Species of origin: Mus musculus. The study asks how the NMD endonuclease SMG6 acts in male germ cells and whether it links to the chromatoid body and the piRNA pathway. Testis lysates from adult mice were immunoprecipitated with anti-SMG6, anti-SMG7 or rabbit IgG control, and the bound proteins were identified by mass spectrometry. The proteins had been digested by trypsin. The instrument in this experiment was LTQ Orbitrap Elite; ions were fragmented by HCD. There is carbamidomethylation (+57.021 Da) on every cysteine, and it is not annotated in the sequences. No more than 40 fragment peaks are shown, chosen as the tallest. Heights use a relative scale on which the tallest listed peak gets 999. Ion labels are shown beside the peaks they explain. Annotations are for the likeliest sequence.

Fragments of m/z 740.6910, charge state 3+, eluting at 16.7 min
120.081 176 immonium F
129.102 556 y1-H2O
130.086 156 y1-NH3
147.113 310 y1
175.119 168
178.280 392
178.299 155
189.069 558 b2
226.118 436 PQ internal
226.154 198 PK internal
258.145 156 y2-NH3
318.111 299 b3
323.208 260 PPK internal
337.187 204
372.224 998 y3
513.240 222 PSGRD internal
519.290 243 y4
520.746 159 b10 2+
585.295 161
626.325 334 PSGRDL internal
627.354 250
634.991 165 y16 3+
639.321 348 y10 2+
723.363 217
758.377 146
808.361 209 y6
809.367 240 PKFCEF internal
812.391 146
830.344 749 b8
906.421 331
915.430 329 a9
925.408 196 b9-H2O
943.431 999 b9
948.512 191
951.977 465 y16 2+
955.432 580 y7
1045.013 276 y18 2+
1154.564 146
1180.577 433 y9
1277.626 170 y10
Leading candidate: MGEPSGRDLPPKFCEFPQK
Assignment confidence: 99%
Molecular formula: C98H150N26O29S2
Calculated mass: 2219.0503 Da
Explained intensity: 80%
Bond coverage: 11 of 18
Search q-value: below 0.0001
Taxon: Mus musculus
Stretches of unproven order: P4-D8, P11-K12, C14-E15, P17-Q18